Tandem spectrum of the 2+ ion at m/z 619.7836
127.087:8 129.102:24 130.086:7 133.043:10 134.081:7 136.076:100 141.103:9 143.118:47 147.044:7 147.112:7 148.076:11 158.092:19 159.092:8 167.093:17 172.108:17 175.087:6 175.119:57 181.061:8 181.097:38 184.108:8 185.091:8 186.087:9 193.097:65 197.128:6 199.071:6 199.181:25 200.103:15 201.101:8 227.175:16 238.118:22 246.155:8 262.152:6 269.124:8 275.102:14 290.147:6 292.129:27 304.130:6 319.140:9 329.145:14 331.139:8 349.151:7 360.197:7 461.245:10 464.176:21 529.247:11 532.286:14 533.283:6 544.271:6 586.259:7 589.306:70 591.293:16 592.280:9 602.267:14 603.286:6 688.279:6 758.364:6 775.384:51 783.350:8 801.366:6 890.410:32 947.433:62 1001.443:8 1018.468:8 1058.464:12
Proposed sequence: [+57.0215]-YQDWGATNAR [toss-up]; alternatively YQD[+57.0215]WGATNAR [long shot]
Localization is not certain.
Peak identities (top candidate):
136.076 → Imm-Y
158.092 → y1-NH3+
159.092 → Imm-W
175.119 → y1+
186.087 → internal NA
193.097 → a1+
246.155 → y2+
331.139 → b2-H2O+
349.151 → b2+
360.197 → y3+
461.245 → y4+
464.176 → b3+
532.286 → y5+
589.306 → y6+
758.364 → y7-NH3+
775.384 → y7+
890.410 → y8+
1001.443 → y9-NH3+
1018.468 → y9+

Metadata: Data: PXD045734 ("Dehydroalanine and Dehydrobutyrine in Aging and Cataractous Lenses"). organism=Homo sapiens. Sample details: material: lens fiber cells; extract: urea-insoluble fraction; lens region: inner nucleus. Protein digestion was performed with trypsin. Acquired on Q Exactive with HCD.